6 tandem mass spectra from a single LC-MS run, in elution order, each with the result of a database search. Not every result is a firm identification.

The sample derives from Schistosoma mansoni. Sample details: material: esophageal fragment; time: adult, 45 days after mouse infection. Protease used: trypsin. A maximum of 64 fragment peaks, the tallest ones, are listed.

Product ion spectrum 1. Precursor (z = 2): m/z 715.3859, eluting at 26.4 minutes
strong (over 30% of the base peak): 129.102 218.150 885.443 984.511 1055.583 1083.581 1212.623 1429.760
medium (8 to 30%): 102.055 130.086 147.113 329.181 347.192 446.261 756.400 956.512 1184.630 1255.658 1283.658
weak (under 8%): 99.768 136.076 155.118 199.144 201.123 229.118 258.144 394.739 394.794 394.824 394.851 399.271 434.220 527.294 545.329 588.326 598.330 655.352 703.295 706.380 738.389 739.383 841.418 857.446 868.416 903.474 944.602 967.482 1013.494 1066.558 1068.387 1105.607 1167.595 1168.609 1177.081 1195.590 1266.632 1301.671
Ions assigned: 147.11 (y1); 218.15 (y2); 347.19 (y3); 446.26 (y4); 545.33 (y5); 903.47 (y9); 527.29 (b4); 598.33 (b5); 655.35 (b6); 756.40 (b7); 885.44 (b8); 984.51 (b9); 1083.58 (b10); 1212.62 (b11); 1283.66 (b12); 129.10 (y1-H2O); 130.09 (y1-NH3); 201.12 (y2-NH3); 329.18 (y3-H2O); 1255.66 (y12-H2O); 738.39 (b7-H2O); 868.42 (b8-NH3); 434.22 (b8-H2O²⁺); 967.48 (b9-NH3); 1066.56 (b10-NH3); 1195.59 (b11-NH3); 1266.63 (b12-NH3); 857.45 (a8); 956.51 (a9); 1055.58 (a10); 1184.63 (a11); 706.38 (precursor-H2O²⁺); 1429.76 (precursor); 199.14 (int VV); 229.12 (int EV); 102.06 (immonium E)
Proposed peptide: RIQEAGTEVVEAK (confidence 0.99)

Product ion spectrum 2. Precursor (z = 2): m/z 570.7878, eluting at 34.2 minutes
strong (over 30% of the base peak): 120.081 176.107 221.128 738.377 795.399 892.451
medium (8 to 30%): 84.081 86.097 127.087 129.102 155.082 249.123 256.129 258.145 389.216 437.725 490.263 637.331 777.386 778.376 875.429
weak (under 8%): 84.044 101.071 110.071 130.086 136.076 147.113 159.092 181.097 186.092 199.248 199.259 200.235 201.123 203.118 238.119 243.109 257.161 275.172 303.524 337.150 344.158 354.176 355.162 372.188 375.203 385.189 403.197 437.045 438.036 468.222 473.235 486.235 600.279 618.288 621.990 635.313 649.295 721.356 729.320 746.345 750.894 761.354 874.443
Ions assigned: 147.11 (y1); 275.17 (y2); 389.22 (y3); 490.26 (y4); 637.33 (y5); 738.38 (y6); 795.40 (y7); 892.45 (y8); 249.12 (b2); 403.20 (b4); 129.10 (y1-H2O); 130.09 (y1-NH3); 257.16 (y2-H2O); 258.15 (y2-NH3); 372.19 (y3-NH3); 473.24 (y4-NH3); 721.36 (y6-NH3); 777.39 (y7-H2O); 778.38 (y7-NH3); 874.44 (y8-H2O); 875.43 (y8-NH3); 437.73 (y8-H2O²⁺); 385.19 (b4-H2O); 486.24 (b5-H2O); 221.13 (a2); 375.20 (a4); 127.09 (int PG-CO); 155.08 (int PG); 238.12 (int TPG-H2O); 243.11 (int NQ); 256.13 (int TPG); 344.16 (int TNQ); 618.29 (int PGTFTN); 84.04 (immonium Q-NH3); 84.08 (immonium K-NH3); 101.07 (immonium Q); 120.08 (immonium F)
Proposed peptide: FTPGTFTNQK (confidence 0.99)

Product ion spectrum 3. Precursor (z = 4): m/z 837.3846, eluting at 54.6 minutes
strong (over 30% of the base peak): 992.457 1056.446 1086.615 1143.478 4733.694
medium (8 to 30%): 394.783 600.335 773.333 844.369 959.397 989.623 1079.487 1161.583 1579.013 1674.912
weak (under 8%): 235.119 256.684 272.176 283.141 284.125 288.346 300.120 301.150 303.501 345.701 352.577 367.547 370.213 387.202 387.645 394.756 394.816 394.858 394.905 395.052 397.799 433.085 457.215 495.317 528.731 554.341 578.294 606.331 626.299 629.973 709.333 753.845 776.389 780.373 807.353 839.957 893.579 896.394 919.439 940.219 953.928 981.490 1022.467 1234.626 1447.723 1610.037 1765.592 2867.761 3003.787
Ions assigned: 626.30 (y5); 773.33 (y6); 844.37 (y7); 959.40 (y8); 1056.45 (y9); 528.73 (y9²⁺); 1143.48 (y10); 709.33 (y6-CH4SO); 780.37 (y7-CH4SO); 992.46 (y9-CH4SO); 1079.49 (y10-CH4SO); 807.35 (y14-NH3²⁺); 283.14 (b3-NH3); 272.18 (a3); 284.13 (int PDA); 300.12 (int SPD); 387.20 (int WLS)
Proposed peptide: NGKYDLDFKNPHSAESTWLSPDAM[+15.9949]ANMYK (confidence 0.45) or NGKYDLDFKNPHSAESTWLSPDAMANM[+15.9949]YK (confidence 0.15) or another sequence or form (confidence 0.40)

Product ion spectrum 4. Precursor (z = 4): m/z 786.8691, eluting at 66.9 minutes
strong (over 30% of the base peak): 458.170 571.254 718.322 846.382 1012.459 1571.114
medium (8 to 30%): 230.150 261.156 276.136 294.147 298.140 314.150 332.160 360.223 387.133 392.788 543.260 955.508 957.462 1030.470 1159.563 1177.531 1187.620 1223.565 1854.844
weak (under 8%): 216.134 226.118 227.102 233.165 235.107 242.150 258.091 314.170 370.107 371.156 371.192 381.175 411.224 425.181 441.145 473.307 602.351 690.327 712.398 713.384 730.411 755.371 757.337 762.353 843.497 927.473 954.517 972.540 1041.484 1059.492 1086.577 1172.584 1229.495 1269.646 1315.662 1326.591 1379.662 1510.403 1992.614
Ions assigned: 294.15 (y2); 755.37 (y6); 957.46 (y8); 1223.57 (y10); 1379.66 (y12); 690.33 (y12²⁺); 1854.84 (y17); 258.09 (b2); 387.13 (b3); 458.17 (b4); 571.25 (b5); 718.32 (b6); 846.38 (b7); 1030.47 (b9); 1177.53 (b10); 230.15 (y2-CH4SO); 276.14 (y2-H2O); 1315.66 (y12-CH4SO); 1012.46 (b9-H2O); 543.26 (a5); 226.12 (int QP); 227.10 (int PE); 235.11 (int SF); 298.14 (int PEA); 314.15 (int PSF-H2O); 314.17 (int EAL); 332.16 (int PSF); 411.22 (int PEAL)
Proposed peptide: C[+57.0215]PEALFQPSFLGMESAGVHETTFNSIM[+15.9949]K (confidence 0.99)

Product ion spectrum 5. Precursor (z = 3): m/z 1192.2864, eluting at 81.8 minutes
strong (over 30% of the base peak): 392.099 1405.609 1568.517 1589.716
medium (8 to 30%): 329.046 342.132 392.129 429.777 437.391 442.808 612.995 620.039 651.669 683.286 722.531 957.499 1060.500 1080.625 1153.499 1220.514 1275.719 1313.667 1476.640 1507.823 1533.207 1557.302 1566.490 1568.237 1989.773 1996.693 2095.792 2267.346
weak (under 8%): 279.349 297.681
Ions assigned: 1060.50 (y9); 1220.51 (y10); 1405.61 (y12); 1476.64 (y13); 1589.72 (y14); 957.50 (b9)
Proposed peptide: ATIERDGITKIFQSIGGVVLANAC[+57.0215]GPC[+57.0215]IGQWSR (confidence 0.60) or another sequence or form (confidence 0.40)

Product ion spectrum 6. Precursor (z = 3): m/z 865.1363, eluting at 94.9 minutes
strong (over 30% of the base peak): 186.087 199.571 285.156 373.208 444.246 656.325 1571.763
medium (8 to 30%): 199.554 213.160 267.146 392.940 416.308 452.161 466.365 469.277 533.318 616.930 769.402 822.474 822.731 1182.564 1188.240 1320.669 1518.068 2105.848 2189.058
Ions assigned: 373.21 (y3); 444.25 (y4); 656.33 (y6); 769.40 (y7); 186.09 (b2); 285.16 (b3); 469.28 (b5); 267.15 (b3-H2O); 213.16 (int VL)
Proposed peptide: NAVLAIFTIYKNFESLIPDAPEK (confidence 0.90)